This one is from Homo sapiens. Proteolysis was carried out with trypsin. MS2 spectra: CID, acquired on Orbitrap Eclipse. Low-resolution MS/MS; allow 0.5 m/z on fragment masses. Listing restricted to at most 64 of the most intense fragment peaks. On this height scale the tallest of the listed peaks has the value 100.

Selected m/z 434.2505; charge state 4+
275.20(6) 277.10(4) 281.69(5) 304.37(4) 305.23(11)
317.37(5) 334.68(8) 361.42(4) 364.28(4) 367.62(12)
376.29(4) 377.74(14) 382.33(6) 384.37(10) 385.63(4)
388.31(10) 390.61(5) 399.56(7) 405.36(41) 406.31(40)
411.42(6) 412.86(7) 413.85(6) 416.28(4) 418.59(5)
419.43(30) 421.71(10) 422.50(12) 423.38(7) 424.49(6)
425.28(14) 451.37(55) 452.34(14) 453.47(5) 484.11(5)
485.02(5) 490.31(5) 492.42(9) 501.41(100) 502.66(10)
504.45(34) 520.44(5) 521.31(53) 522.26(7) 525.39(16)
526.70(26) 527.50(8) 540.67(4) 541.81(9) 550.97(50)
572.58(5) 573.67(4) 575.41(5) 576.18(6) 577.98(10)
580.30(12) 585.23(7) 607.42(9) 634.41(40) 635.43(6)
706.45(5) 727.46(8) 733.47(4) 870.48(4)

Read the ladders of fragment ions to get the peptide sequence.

The 4+ precursor at m/z 434.2505 corresponds to a neutral mass of 1732.973 Da.

Reading from the C-terminal end, the y series starts at water plus a proton (19.018):
y1 451.37: +432.35 = K(+304.21)
y2 580.30: +128.93 = E
y3 727.46: +147.16 = F
The whole peptide (MH+) lies 1006.52 above the last y ion, matching residues left unassigned

From a start of one proton (1.007), the b ions read from the N-terminal end:
b2 521.31: +520.30 = possibly D + T, or E + S, after taking off the terminal +304.21 (order not shown)
b3 634.41: +113.10 = L/I
b4 733.47: +99.06 = V
b5 870.48: +137.01 = H

b 870.48 plus y 727.46 differs from the neutral mass plus two protons by 137.05 = H

Putting the steps together: (520.30 Da)LVHHFEK(+304.21). This is not a full sequence. L is written for L/I.

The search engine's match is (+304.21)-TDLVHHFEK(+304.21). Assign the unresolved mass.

520.30 Da is (+304.21)-TD, whose residues add up to 520.282.
Peptide mass: 1732.976 Da (calculated).

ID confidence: very high
Peak assignments:
y_5^2+	501.41
y_1	451.37
b_2	521.31
y_6^2+	550.97
y_7^3+	405.36
b_3	634.41
b_6^2+	504.45
y_1 iso1	452.34
y_2	580.30
y_6^3+ or b_4^2+	367.62
b_7^2+	577.98
y_5-18^2+	492.42
y_7^2+	607.42
y_6-18^2+	541.81
y_5^3+	334.68
y_3	727.46
b_2 iso1	522.26
b_3 iso1	635.43
b_4	733.47
b_5	870.48